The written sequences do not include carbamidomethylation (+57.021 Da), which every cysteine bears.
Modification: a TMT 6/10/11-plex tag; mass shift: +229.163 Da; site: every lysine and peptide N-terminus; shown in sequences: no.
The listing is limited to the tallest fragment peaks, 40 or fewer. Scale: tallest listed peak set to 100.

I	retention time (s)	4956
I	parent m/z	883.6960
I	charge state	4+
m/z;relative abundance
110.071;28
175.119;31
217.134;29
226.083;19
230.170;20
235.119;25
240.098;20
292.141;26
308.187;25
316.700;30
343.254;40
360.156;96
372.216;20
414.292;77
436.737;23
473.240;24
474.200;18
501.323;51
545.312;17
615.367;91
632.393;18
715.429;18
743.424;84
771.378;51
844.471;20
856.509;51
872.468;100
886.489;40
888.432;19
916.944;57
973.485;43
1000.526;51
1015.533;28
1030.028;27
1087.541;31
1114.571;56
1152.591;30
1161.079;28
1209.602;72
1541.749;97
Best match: IASNQEQNPFDILGPHPYEHEGQAGWVIR, high, 99%
Modified residues: only the fixed ones
Molecular formula: C156[13C]4H236N43[15N]O47
Precursor error: +0.4 ppm
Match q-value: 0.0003
Protein's organism: Synechococcus elongatus
Order taken from the database: P15-H16, P17-E19, G22-I28
Peak assignments:
872.468: b6
1541.749: y13
360.156: internal-PFD
615.367: b4
743.424: b5
414.292: b2
1209.602: y21^2+
916.944: y16^2+
1114.571: b8
1000.526: b7
771.378: y13^2+
501.323: b3
973.485: y17^2+
343.254: b1
886.489: y8
175.119: y1
1087.541: y19^2+
1152.591: y10
1015.533: y9
1161.079: y20^2+
110.071: imm(H)
1030.028: y18^2+
292.141: internal-GPH
235.119: internal-PH
473.240: internal-PFDI
230.170: intact tag
844.471: a6
888.432: y15^2+
715.429: a5
474.200: internal-NPFD

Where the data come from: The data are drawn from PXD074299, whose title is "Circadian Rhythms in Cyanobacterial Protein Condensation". Species of origin: Synechococcus elongatus PCC 7942 = FACHB-805. Digestion: trypsin. MS/MS on Orbitrap Fusion Lumos, fragmentation by HCD.